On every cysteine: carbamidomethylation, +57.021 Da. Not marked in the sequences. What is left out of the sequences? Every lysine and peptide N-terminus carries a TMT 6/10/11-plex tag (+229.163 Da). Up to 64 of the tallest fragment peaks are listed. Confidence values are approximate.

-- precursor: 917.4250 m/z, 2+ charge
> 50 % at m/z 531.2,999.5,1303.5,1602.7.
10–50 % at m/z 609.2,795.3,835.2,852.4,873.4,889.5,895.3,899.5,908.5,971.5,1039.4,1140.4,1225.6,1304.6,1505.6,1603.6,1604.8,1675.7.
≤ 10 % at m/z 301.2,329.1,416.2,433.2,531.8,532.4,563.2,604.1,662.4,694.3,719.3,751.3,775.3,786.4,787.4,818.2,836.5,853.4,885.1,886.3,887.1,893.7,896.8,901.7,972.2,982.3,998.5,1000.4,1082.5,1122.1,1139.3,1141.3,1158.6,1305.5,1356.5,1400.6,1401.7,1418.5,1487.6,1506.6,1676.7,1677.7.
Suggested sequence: VSDYTGFPEMMDGR [near certain]
Modifications: only the fixed ones
Calculated mass: 1832.8276 Da
Precursor error: +4.3 ppm
Matched intensity: 71%
Bonds covered: 11 of 13
Species: Escherichia coli
Residues the ladder does not order: P8-E9, G13-R14
Assignments:
301.2 → a1
416.2 → b2
531.2 → b3
609.2 → y5
694.3 → b4
795.3 → b5
818.2 → y7-NH3
835.2 → y7
852.4 → b6
853.4 → b6 isotope
908.5 → precursor-H2O 2+
971.5 → a7
982.3 → y8
999.5 → b7
1000.4 → b7 isotope
1039.4 → y9
1140.4 → y10
1141.3 → y10 isotope
1225.6 → b9
1303.5 → y11
1304.6 → y11 isotope
1356.5 → b10
1400.6 → y12-H2O
1401.7 → y12-H2O isotope
1418.5 → y12
1487.6 → b11
1505.6 → y13
1506.6 → y13 isotope
1602.7 → b12
1603.6 → b12 isotope

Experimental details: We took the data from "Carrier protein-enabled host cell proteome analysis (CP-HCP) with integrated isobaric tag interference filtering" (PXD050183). The biological source of the sample is Escherichia coli. Recorded for this sample: strain: DH5-alpha; material: cell lysate digest; medium: LB broth. Protein digestion was performed with trypsin. Mass spectrometer Orbitrap Fusion, fragmentation CID. Fragment m/z values are accurate only to about 0.5.